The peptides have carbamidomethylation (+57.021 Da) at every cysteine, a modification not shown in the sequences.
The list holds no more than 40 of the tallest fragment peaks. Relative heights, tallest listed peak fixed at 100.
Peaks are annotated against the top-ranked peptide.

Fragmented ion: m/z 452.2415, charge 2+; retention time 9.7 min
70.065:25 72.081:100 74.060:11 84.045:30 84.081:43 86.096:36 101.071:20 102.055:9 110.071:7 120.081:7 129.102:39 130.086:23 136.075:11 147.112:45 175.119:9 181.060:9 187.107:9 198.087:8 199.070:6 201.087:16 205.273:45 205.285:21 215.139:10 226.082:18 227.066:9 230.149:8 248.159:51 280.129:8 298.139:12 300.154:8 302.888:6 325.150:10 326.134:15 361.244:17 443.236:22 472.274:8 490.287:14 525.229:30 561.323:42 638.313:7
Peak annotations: 72.081 (imm(V)) | 74.060 (imm(T)) | 84.045 (imm(E-H2O)) | 84.081 (imm(K-NH3)) | 86.096 (imm(L/I)) | 101.071 (a1) | 102.055 (imm(E)) | 129.102 (y1-H2O) | 130.086 (y1-NH3) | 147.112 (y1) | 201.087 (AE internal) | 215.139 (IT internal) | 226.082 (b2-H2O) | 227.066 (b2-NH3) | 230.149 (y2-H2O) | 248.159 (y2) | 300.154 (VAE internal) | 325.150 (b3-H2O) | 326.134 (b3-NH3) | 361.244 (y3) | 443.236 (precursor-H2O++) | 472.274 (y4-H2O) | 490.287 (y4) | 525.229 (b5-H2O) | 561.323 (y5) | 638.313 (b6-H2O)
Possible peptides: {"QDVAEITK": "very strong"}
Calculated mass: 902.4709 Da | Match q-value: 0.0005 | Observed mass: 902.468 Da

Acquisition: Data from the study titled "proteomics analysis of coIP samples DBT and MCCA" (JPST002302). The material is from Mus musculus. Recorded for this sample: treatment: anti-DBT antibody pull-down. The peptides come from proteins digested with trypsin. Peptides were fragmented with HCD and the spectra were recorded on Q Exactive.